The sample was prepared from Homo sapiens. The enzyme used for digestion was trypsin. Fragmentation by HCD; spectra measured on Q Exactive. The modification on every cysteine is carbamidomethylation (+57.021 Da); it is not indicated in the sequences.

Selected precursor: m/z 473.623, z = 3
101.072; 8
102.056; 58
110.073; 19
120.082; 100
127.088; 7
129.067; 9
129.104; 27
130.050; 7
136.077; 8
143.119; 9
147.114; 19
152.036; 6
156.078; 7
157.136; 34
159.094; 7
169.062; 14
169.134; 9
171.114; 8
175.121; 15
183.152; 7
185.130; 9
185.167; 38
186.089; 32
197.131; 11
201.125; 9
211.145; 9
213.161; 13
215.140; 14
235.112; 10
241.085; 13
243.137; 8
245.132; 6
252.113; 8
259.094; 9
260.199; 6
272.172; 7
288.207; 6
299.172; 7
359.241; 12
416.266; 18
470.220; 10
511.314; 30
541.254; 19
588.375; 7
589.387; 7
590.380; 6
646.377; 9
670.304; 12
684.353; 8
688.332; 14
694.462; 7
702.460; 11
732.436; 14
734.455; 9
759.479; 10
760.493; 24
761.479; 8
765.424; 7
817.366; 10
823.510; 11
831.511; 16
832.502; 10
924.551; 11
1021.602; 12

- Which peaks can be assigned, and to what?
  {"147.114": "y_1", "260.199": "y_2", "694.462": "y_6", "823.510": "y_7", "924.551": "y_8", "1021.602": "y_9", "511.314": "y_9++", "186.089": "b_2", "299.172": "b_3", "129.104": "y_1-H2O", "169.062": "b_2-NH3", "101.072": "Imm-Q", "102.056": "Imm-E", "110.073": "Imm-H"}

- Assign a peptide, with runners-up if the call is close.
  GQIVPTELALHLK (prob. 99%)

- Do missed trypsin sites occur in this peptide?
  No site was missed.

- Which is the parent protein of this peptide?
  BLOC-2 complex member HPS3 (HPS3, Q969F9), residues 722 to 734.